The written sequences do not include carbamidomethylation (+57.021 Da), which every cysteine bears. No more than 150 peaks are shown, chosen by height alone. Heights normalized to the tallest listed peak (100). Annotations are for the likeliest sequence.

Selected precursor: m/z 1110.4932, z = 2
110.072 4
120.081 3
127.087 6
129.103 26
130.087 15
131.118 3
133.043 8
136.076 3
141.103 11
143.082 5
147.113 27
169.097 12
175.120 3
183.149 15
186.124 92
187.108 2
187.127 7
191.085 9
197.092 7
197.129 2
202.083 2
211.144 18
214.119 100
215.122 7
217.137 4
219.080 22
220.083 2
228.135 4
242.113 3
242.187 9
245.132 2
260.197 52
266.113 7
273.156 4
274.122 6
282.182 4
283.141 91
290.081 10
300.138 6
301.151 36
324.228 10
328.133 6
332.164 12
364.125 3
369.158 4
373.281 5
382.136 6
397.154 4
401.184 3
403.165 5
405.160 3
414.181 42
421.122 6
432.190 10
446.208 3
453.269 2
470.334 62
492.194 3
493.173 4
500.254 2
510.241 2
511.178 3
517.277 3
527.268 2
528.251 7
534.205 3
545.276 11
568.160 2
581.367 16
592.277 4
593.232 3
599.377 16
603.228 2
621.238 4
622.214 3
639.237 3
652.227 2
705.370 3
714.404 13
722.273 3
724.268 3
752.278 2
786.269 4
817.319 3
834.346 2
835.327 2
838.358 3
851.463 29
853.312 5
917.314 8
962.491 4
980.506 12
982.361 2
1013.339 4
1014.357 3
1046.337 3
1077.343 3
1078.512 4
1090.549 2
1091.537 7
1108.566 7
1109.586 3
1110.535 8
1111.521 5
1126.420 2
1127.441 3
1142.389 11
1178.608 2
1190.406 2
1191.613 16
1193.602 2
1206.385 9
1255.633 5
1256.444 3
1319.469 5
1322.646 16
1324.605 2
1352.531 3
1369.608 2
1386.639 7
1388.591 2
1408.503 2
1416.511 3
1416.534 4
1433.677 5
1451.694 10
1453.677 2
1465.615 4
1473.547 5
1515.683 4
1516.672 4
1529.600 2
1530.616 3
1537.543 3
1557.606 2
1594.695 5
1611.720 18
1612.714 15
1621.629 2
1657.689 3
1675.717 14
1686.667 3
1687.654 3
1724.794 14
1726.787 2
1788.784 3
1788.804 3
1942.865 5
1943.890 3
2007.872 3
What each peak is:
ion	m/z
y1 +K	147.113
y2 +L	260.197
y3 +I	373.281
y4 +P	470.334
y5 +E	599.377
y6 +D	714.404
y7 +H	851.463
y8 +E	980.506
y9 +Q	1108.566
y11 +M[Oxidation]M	1386.639
y12 +E	1515.683
y13 +C	1675.717
y13++	838.358
y14 +L	1788.804
b2 +NV	214.119
b3 +S	301.151
b4 +M	432.190
b5 +L	545.276
b7 +CE	834.346
y1-H2O	129.103
y1-NH3	130.087
y2-H2O	242.187
y5-H2O	581.367
y8-H2O	962.491
y9-H2O	1090.549
y9-NH3	1091.537
y11-CH4SO	1322.646
y11-NH3	1369.608
y12-CH4SO	1451.694
y13-CH4SO	1611.720
y13-H2O	1657.689
y14-CH4SO	1724.794
y16-CH4SO	1942.865
b2-NH3	197.092
b3-H2O	283.141
b4-H2O	414.181
b5-H2O	527.268
b5-NH3	528.251
b7-NH3	817.319
b13-CH4SO	1557.606
b14-CH4SO	1686.667
a2	186.124
a3	273.156
a5	517.277
int VS-H2O	169.097
int PI-CO	183.149
int VS	187.108
int SM-CO	191.085
int PI	211.144
int ML-CO	217.137
int SM	219.080
int ML	245.132
int LC	274.122
int CE	290.081
int PIL	324.228
int SML	332.164
int EHD-H2O	364.125
int EHD	382.136
int LCE	403.165
int MLC	405.160
int EPIL	453.269
int SMLC	492.194
int EHDE	511.178
int MLCE	534.205
int CEM[Oxidation]M	568.160
imm(H)	110.072
imm(C(cam))	133.043
a2 M+1	187.127
b2 M+1	215.122
int SM M+1	220.083
y13-CH4SO M+1	1612.714
Match: NVSMLCEM[Oxidation]MQEHDEPILK - 0.55; NVSMLCEMM[Oxidation]QEHDEPILK - 0.40
The fragments leave the site open.
Precursor neutral mass: 2218.972 Da

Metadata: Species in the dataset: Spodoptera frugiperda and Trichoplusia ni. Sample details: strain: Sf21; material: cells; extract: tryptic peptides, high pH reversed-phase prefractionated; method: MaxQuant Andromeda peak list, HCD FTMS. Cleavage enzyme: trypsin. Processing: isotope clusters collapsed and converted to charge 1; other peaks left as measured.